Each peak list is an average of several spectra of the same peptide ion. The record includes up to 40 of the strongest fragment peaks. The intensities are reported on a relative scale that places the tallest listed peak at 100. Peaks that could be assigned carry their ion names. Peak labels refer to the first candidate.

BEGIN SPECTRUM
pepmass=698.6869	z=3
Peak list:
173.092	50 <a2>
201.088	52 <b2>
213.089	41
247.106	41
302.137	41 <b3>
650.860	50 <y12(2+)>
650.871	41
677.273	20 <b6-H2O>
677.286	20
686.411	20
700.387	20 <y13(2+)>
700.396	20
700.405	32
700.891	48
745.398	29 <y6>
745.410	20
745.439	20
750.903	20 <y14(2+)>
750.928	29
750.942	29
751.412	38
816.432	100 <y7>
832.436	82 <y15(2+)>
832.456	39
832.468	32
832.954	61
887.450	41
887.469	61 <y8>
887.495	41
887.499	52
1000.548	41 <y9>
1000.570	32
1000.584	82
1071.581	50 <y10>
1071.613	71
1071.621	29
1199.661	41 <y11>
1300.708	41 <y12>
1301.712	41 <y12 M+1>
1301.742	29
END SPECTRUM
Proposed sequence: AETEYTVTQAIAAQEANKR
Match confidence: confident, 99%
PTMs: none
Molecular formula: C88H144N26O33
Monoisotopic mass: 2093.0389 Da
Cleavages seen: 12 of 18

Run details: Taxon: Zea mays. Fragmentation method: CID.